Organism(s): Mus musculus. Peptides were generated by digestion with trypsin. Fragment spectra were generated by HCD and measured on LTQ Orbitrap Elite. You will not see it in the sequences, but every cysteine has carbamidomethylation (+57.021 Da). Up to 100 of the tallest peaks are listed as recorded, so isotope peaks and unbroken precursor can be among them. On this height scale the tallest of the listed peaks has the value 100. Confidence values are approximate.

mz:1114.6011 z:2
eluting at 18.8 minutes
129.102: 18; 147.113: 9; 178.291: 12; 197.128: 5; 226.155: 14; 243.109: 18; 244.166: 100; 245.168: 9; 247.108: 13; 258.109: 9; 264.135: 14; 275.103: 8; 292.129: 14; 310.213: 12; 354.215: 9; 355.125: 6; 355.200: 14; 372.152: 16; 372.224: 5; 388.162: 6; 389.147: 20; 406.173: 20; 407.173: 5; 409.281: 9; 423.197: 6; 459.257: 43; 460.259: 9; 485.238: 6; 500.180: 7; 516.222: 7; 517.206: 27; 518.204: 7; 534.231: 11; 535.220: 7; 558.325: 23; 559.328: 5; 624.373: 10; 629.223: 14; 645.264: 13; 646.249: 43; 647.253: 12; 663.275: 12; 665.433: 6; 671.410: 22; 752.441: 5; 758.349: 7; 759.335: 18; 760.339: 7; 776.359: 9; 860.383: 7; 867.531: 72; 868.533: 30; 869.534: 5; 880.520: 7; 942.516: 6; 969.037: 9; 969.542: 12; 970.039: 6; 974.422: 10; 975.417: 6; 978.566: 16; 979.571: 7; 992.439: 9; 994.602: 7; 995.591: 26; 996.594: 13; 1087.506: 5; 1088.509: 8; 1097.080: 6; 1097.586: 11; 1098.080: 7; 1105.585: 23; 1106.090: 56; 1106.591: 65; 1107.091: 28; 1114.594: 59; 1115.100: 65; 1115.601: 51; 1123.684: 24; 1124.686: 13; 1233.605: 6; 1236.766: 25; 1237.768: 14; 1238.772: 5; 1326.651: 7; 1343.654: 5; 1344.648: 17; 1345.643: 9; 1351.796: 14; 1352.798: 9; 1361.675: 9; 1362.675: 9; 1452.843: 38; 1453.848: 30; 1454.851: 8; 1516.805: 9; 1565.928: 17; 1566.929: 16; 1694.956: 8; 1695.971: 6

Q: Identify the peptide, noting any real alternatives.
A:
* QYNQEITDLKQPVLVSQPK	very strong, 99%

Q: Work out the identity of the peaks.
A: 147.113 -> y1, 244.166 -> y2, 372.224 -> y3, 459.257 -> y4, 558.325 -> y5, 671.410 -> y6, 867.531 -> y8, 995.591 -> y9, 1123.684 -> y10, 1236.766 -> y11, 1351.796 -> y12, 1452.843 -> y13, 1565.928 -> y14, 1694.956 -> y15, 969.037 -> y17(2+), 292.129 -> b2, 406.173 -> b3, 534.231 -> b4, 663.275 -> b5, 776.359 -> b6, 992.439 -> b8, 1233.605 -> b10, 1361.675 -> b11, 129.102 -> y1-H2O, 226.155 -> y2-H2O, 354.215 -> y3-H2O, 355.200 -> y3-NH3, 978.566 -> y9-NH3, 275.103 -> b2-NH3, 388.162 -> b3-H2O, 389.147 -> b3-NH3, 516.222 -> b4-H2O, 517.206 -> b4-NH3, 645.264 -> b5-H2O, 646.249 -> b5-NH3, 758.349 -> b6-H2O, 759.335 -> b6-NH3, 860.383 -> b7-NH3, 974.422 -> b8-H2O, 1087.506 -> b9-H2O, 1343.654 -> b11-H2O, 1344.648 -> b11-NH3, 264.135 -> a2, 1105.585 -> prec-H2O(2+), 1106.090 -> prec-NH3(2+), 1114.594 -> prec(2+), 197.128 -> internal PV, 243.109 -> internal NQ, 258.109 -> internal QE, 310.213 -> internal PVL, 372.152 -> internal NQE, 409.281 -> internal PVLV, 485.238 -> internal NQEI, 624.373 -> internal PVLVSQ, 245.168 -> y2 M+1, 407.173 -> b3 M+1, 460.259 -> y4 M+1, 559.328 -> y5 M+1, 647.253 -> b5-NH3 M+1, 760.339 -> b6-NH3 M+1, 868.533 -> y8 M+1, 869.534 -> y8 M+2, 969.542 -> y17(2+) M+1, 970.039 -> y17(2+) M+2, 979.571 -> y9-NH3 M+1, 996.594 -> y9 M+1, 1106.591 -> prec-NH3(2+) M+1, 1107.091 -> prec-NH3(2+) M+2, 1115.100 -> prec(2+) M+1, 1115.601 -> prec(2+) M+2, 1124.686 -> y10 M+1, 1237.768 -> y11 M+1, 1238.772 -> y11 M+2, 1345.643 -> b11-NH3 M+1, 1352.798 -> y12 M+1, 1362.675 -> b11 M+1, 1453.848 -> y13 M+1, 1454.851 -> y13 M+2, 1566.929 -> y14 M+1, 1695.971 -> y15 M+1

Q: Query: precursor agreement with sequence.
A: Theoretical m/z = 1114.5997, thus error = +1.3 ppm.

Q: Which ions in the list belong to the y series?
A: y1, y2, y3, y4, y5, y6, y8, y9, y10, y11, y12, y13, y14, y15 and y17.

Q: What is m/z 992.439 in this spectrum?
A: The ion observed at m/z 992.439 is b8. It represents the first 8 residues (QYNQEITD), charge 1+.

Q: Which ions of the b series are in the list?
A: b2, b3, b4, b5, b6, b8, b10 and b11.